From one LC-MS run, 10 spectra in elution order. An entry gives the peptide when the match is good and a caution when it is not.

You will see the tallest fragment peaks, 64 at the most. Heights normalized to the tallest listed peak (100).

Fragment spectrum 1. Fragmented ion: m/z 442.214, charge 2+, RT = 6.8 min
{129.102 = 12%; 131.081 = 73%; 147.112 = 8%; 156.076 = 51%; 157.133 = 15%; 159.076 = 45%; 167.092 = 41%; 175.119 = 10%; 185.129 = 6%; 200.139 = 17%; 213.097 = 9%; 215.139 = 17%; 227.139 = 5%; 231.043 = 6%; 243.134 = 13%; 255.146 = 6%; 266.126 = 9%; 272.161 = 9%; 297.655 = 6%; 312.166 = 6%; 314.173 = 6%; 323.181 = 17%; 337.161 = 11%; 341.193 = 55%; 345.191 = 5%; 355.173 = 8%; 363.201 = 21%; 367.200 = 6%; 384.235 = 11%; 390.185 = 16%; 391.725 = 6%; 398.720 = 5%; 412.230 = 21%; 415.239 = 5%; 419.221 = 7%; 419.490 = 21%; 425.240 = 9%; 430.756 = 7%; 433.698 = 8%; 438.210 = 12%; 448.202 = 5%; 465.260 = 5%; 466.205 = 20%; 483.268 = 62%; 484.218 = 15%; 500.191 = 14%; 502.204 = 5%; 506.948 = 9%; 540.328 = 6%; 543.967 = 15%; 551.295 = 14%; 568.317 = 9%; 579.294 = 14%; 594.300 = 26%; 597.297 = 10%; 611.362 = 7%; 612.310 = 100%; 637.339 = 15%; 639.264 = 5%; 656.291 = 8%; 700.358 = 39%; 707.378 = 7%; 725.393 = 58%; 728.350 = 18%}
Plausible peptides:
1. NIRPSC(cam)H [0.55]
2. none of these [0.45]
Interpreted peaks:
mz,ion
156.08,y1
200.14,a2
384.24,b3
433.70,precursor-17^2
500.19,y4
551.30,b5-17
568.32,b5
639.26,y5-17
656.29,y5
700.36,a6
728.35,b6

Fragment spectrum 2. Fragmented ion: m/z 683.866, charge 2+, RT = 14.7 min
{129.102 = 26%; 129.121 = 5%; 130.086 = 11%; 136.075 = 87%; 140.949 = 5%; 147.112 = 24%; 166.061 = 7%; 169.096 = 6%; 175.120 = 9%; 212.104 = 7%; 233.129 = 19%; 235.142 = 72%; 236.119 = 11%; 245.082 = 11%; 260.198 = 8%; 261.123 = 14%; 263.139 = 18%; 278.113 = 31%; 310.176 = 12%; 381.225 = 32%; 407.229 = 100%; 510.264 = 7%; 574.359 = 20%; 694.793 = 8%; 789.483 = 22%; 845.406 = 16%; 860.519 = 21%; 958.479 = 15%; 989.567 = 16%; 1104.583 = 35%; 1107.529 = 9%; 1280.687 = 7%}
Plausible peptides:
1. YVDEASKK(cam)EIK [0.70]
2. none of these [0.30]
Interpreted peaks:
mz,ion
129.10,y1-18
130.09,y1-17
136.08,imm(Y)
147.11,y1
235.14,a2
260.20,y2
263.14,b2
574.36,y4
789.48,y6
860.52,y7
989.57,y8
1104.58,y9
1107.53,b9

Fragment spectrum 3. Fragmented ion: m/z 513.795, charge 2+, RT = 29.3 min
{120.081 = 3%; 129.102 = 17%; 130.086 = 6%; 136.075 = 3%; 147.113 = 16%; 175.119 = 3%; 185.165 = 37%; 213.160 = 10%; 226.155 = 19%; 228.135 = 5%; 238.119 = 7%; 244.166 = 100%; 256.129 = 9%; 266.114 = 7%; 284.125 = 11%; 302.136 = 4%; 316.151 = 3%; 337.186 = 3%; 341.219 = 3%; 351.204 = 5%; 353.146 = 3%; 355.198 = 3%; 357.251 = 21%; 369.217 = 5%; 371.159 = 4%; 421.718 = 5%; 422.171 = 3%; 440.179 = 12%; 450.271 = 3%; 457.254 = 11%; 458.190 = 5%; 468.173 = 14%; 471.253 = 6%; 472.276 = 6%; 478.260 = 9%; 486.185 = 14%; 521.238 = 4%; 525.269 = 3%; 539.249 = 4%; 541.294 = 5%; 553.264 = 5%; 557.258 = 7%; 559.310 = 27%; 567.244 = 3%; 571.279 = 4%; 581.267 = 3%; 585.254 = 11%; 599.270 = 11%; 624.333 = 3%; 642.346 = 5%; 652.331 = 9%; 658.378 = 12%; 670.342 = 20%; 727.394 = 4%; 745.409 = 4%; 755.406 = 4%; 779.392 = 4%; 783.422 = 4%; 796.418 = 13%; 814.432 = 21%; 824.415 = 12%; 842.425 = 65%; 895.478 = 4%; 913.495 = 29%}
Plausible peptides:
1. LVS(-h2o)SVSDLPK [0.75]
2. LVSS(-h2o)VSDLPK [0.15]
Interpreted peaks under the best match:
mz,ion
129.10,y1-18
130.09,y1-17
147.11,y1
185.17,a2
213.16,b2
226.16,y2-18
238.12,VS(-h2o)S-18 internal
244.17,y2
256.13,VS(-h2o)S internal
284.13,VSD-18 internal
302.14,VSD internal
316.15,SDL internal
341.22,a4
351.20,b4-18
355.20,VS(-h2o)SV internal
357.25,y3
369.22,b4
450.27,b5-18
457.25,y9^2
472.28,y4
541.29,y5-18
559.31,y5
642.35,a7
652.33,b7-18
658.38,y6
670.34,b7
727.39,y7-18
745.41,y7
783.42,b8
796.42,y8-18
814.43,y8
913.50,y9

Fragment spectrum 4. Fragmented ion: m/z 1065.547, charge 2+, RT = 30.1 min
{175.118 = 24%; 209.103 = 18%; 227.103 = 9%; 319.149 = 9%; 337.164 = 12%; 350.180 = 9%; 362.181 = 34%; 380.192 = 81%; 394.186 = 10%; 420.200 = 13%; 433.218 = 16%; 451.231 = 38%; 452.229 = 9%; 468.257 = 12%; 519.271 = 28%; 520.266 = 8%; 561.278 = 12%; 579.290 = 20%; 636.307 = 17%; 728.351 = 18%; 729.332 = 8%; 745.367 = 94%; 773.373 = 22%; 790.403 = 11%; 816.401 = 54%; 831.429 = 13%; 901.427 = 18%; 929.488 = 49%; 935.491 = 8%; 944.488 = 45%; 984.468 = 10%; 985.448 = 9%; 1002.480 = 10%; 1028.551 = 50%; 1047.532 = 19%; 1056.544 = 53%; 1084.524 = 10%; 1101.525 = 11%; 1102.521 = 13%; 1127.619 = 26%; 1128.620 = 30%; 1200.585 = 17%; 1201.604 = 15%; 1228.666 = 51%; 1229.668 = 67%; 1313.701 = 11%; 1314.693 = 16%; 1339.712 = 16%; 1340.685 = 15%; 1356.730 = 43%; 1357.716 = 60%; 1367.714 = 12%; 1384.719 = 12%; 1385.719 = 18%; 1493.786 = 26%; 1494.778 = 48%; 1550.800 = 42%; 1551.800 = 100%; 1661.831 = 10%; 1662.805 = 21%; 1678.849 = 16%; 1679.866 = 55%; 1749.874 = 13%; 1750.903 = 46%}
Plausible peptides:
1. ELHAQGHQ(deam)TVVLAPEVNMR [0.85]
2. none of these [0.15]
Intensity explained: 81% | Backbone bonds with an ion: 15 of 18 | Residues the ladder does not order: E1-L2, P14-E15, N17-M18
Interpreted peaks:
mz,ion
175.12,y1
209.10,HA internal
227.10,PE internal
337.16,HAQ internal
362.18,b3-18
380.19,b3
394.19,HAQG internal
420.20,y3
433.22,b4-18
451.23,b4
519.27,y4
561.28,b5-18
579.29,b5
636.31,b6
728.35,y6-17
745.37,y6
773.37,b7
816.40,y7
831.43,y15-18^2
929.49,y8
935.49,y17-18^2
944.49,y17^2
985.45,b9-18
1028.55,y9
1056.54,precursor-18^2
1084.52,b10-18
1102.52,b10
1127.62,y10
1128.62,y10 iso1
1201.60,b11
1228.67,y11
1229.67,y11 iso1
1314.69,b12
1339.71,y12-18
1340.69,y12-17
1357.72,y12
1367.71,b13-18
1385.72,b13
1494.78,y13
1551.80,y14
1661.83,y15-18
1662.81,y15-17
1679.87,y15
1750.90,y16

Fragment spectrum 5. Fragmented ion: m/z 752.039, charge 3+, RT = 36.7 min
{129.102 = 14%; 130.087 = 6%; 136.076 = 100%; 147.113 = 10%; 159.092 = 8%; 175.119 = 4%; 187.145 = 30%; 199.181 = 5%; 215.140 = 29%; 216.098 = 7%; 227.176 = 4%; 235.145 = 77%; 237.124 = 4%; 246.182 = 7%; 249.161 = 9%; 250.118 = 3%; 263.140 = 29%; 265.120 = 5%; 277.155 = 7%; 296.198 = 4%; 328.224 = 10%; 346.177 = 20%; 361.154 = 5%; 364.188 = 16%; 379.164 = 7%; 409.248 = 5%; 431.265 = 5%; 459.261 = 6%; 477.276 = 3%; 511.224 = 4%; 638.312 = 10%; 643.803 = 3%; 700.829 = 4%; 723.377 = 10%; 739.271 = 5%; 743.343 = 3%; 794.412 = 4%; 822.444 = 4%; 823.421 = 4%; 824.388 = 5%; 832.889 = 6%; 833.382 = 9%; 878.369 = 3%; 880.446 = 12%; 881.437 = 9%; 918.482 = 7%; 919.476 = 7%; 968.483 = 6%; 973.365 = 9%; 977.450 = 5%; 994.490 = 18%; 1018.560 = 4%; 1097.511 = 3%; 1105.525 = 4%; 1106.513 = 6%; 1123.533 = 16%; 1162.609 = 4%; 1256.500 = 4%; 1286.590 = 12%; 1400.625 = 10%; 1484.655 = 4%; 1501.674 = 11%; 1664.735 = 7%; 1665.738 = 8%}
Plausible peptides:
1. YVTLIYTNYENGK(cam)NDYVK [0.90]
Intensity explained: 79% | Backbone bonds with an ion: 15 of 17 | Residues the ladder does not order: Y1-V2, N14-D15
Interpreted peaks:
mz,ion
129.10,y1-18
130.09,y1-17
136.08,imm(Y)
147.11,y1
187.15,TL-28 internal
199.18,LI-28 internal
215.14,TL internal
216.10,TN internal
227.18,LI internal
235.15,a2
246.18,y2
249.16,IY-28 internal
263.14,b2
277.16,IY internal
328.22,TLI internal
346.18,b3-18
364.19,b3
409.25,y3
459.26,b4-18
477.28,b4
638.31,y5
643.80,y10^2
700.83,y11^2
823.42,y6
832.89,y13^2
880.45,y7
977.45,y8-17
994.49,y8
1105.53,y9-18
1106.51,y9-17
1123.53,y9
1286.59,y10
1400.63,y11
1484.66,y12-17
1501.67,y12
1664.74,y13
1665.74,y13 iso1

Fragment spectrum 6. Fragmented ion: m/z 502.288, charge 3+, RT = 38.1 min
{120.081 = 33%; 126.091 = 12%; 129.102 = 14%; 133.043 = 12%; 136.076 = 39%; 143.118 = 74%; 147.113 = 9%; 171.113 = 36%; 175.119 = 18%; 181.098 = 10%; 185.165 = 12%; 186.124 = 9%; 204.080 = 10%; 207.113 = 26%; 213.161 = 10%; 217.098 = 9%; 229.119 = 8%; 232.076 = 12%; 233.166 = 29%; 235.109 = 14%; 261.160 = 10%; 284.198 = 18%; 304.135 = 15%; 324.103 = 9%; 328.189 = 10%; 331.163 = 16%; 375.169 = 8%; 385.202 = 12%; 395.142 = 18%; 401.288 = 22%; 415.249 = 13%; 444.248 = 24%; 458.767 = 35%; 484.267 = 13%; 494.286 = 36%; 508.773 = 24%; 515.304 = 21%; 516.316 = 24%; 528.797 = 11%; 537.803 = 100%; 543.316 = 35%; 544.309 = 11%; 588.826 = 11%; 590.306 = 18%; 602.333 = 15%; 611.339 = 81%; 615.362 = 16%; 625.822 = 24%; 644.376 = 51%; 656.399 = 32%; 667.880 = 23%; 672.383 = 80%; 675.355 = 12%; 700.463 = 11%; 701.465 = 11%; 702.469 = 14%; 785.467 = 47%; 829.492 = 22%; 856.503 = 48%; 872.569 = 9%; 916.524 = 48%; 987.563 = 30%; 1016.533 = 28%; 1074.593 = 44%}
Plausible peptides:
1. GLLFSASK(cam)QDLLR [0.90]
Intensity explained: 53% | Backbone bonds with an ion: 10 of 12 | Residues the ladder does not order: G1-L2
Interpreted peaks:
mz,ion
120.08,imm(F)
143.12,a2
171.11,b2
175.12,y1
207.11,FS-28 internal
217.10,FS-18 internal
229.12,DL internal
233.17,LF-28 internal
235.11,FS internal
261.16,LF internal
284.20,b3
401.29,y3
415.25,y6^2
458.77,y7^2
494.29,y8^2
516.32,y4
528.80,y9-18^2
537.80,y9^2
602.33,y10-18^2
611.34,y10^2
644.38,y5
667.88,y11^2
829.49,y6
916.52,y7
987.56,y8
1074.59,y9

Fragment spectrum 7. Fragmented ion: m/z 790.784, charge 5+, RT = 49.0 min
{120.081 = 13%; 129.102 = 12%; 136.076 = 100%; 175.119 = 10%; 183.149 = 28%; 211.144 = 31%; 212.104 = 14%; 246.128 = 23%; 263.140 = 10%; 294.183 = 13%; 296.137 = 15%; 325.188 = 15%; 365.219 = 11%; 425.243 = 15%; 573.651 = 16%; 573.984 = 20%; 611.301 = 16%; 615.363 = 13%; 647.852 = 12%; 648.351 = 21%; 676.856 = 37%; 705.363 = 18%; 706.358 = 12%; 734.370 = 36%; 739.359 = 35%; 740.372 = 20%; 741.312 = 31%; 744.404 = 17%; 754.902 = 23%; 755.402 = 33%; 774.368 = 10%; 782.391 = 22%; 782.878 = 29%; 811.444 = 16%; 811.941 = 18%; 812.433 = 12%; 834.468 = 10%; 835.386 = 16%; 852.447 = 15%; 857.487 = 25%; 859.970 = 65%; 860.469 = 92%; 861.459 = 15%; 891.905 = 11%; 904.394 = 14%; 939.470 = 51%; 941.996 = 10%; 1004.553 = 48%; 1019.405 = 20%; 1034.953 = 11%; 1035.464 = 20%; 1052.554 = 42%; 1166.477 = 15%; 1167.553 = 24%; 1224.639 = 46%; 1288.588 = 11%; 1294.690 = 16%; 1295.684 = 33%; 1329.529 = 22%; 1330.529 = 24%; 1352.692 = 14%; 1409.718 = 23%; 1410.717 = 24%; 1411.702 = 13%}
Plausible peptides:
1. GTHMENAYDFYKPNLASEYPLVDGK(cam)LSIQC(cam)YLR [0.75]
2. none of these [0.25]
Interpreted peaks:
mz,ion
120.08,imm(F)
136.08,imm(Y)
175.12,y1
296.14,b3
325.19,PNL internal
425.24,PLVD internal
573.65,y14^3
573.98,y14^3 iso1
611.30,y4
647.85,y10^2
705.36,y11^2
739.36,y5
741.31,b7
754.90,y12^2
755.40,y12^2 iso1
811.44,y13^2
811.94,y13^2 iso1
852.45,y6
859.97,y14^2
860.47,y14^2 iso1
939.47,y7
1019.41,b9
1034.95,b18^2
1035.46,b18^2 iso1
1052.55,y8
1166.48,b10
1294.69,y10
1329.53,b11
1330.53,b11 iso1
1409.72,y11
1410.72,y11 iso1

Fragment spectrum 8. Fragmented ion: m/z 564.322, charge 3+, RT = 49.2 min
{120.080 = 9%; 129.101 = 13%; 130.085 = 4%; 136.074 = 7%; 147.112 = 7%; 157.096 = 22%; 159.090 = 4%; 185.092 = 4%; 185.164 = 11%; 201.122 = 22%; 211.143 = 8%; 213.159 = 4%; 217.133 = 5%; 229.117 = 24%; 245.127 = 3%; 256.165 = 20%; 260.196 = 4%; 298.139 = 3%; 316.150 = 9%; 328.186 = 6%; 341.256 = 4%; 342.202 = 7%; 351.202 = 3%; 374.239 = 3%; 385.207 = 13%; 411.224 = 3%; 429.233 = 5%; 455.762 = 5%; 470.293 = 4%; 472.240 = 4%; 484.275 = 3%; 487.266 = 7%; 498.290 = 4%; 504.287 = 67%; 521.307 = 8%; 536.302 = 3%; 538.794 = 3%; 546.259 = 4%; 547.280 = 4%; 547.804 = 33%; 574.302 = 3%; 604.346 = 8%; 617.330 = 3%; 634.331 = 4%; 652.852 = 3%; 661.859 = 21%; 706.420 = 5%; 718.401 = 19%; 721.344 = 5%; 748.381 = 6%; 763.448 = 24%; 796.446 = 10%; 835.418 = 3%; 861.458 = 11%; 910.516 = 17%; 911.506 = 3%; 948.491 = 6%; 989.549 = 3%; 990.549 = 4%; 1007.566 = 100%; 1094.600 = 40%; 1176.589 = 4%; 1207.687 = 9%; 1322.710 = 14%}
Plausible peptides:
1. VGVIDLSPFGK(cam)FNIK [0.75]
2. none of these [0.25]
Interpreted peaks:
mz,ion
120.08,imm(F)
129.10,a2
130.09,y1-17
147.11,y1
157.10,b2
185.09,SP internal
185.16,VI-28 internal
201.12,LS internal
213.16,VI internal
217.13,PF-28 internal
229.12,ID internal
245.13,PF internal
256.17,b3
260.20,y2
298.14,DLS-18 internal
316.15,DLS internal
328.19,VID internal
342.20,IDL internal
374.24,y3
385.21,GVID internal
429.23,IDLS internal
455.76,y7^2
484.28,b5
487.27,PFGK(cam) internal
504.29,y8^2
521.31,y4
538.79,y9-18^2
547.80,y9^2
604.35,y10^2
634.33,PFGK(cam)F internal
652.85,y11-18^2
661.86,y11^2
706.42,y5
718.40,y12^2
748.38,PFGK(cam)FN internal
763.45,y6
796.45,y14^2
910.52,y7
990.55,y8-17
1007.57,y8
1094.60,y9
1207.69,y10
1322.71,y11

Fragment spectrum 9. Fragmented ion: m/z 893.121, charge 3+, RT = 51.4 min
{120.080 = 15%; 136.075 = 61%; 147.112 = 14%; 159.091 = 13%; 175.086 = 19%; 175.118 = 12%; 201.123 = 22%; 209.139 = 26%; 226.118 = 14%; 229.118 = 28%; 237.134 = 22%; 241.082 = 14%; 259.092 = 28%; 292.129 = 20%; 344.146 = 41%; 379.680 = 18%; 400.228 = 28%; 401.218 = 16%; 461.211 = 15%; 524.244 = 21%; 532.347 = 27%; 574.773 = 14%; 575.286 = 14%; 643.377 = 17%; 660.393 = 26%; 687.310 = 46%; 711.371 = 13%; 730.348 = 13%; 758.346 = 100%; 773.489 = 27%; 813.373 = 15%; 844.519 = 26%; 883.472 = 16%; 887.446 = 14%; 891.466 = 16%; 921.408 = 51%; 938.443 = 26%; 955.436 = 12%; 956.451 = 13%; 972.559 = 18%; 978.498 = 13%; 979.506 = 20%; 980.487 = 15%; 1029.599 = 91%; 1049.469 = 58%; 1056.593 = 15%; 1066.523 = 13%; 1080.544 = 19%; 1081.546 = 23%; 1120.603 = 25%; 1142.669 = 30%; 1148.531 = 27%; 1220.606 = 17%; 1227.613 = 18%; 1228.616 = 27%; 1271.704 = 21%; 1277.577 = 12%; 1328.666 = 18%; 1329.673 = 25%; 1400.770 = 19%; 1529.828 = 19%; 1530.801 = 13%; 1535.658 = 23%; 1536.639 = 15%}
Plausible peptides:
1. HVDTAYAYQVEEEIGQAIQSK(cam)IK [0.70]
2. none of these [0.30]
Interpreted peaks:
mz,ion
136.08,imm(Y)
147.11,y1
201.12,VE-28 internal
209.14,a2
229.12,VE internal
237.13,b2
241.08,EE-18 internal
259.09,EE internal
292.13,YQ internal
379.68,b7^2
461.21,b8^2
524.24,b5
532.35,y4
574.77,b10^2
643.38,y5-17
660.39,y5
687.31,b6
730.35,a7
758.35,b7
773.49,y6
844.52,y7
887.45,precursor-17^3
921.41,b8
1029.60,y9
1049.47,b9
1142.67,y10
1148.53,b10
1277.58,b11
1400.77,y12
1529.83,y13
1535.66,b13

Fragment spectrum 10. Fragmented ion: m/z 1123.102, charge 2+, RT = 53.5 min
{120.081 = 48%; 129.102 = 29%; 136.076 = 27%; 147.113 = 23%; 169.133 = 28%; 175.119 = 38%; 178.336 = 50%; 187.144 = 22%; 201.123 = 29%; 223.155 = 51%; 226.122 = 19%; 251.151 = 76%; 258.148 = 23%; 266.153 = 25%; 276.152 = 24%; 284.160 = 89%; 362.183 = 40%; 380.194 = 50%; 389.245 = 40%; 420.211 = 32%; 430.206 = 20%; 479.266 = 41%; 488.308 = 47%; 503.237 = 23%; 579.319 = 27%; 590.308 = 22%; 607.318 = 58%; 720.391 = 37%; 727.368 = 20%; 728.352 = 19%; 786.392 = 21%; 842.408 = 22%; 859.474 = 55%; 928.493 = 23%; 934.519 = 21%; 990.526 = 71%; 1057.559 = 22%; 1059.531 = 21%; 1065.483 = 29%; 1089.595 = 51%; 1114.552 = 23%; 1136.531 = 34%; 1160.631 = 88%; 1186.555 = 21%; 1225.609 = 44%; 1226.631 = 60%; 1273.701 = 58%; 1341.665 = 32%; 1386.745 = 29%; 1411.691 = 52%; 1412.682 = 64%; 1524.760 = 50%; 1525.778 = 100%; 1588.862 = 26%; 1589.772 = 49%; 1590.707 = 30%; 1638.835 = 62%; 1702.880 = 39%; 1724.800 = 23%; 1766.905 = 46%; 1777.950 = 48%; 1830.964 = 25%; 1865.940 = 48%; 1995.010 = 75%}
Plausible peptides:
1. LSTIQNSDIIAVMSQGVVIEK [0.90]
Intensity explained: 31% | Backbone bonds with an ion: 13 of 20 | Residues the ladder does not order: L1-S2, T3-I4, S7-I9, S14-V17
Interpreted peaks:
mz,ion
129.10,y1-18
147.11,y1
201.12,b2
258.15,y2-18
276.15,y2
284.16,b3-18
389.25,y3
488.31,y4
727.37,b7-17
859.47,y8
990.53,y9
1057.56,y20-18^2
1089.60,y10
1160.63,y11
1273.70,y12
1386.75,b13
1588.86,y15
1702.88,y16
1830.96,y17

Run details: The sample is from Mus musculus. The study asks how amino acids regulate ammonia removal and shows that SIRT4 removes lysine carbamylation from ornithine transcarbamylase (OTC K307) to inactivate it. These two runs are carbamyl-lysine-enriched peptide analyses of mouse liver, used to screen for carbamylated proteins. Conditions of this sample: material: liver; extract: carbamyl-lysine peptide immunoenrichment. The digestion used trypsin. Spectra were recorded on Orbitrap Fusion Lumos using HCD fragmentation.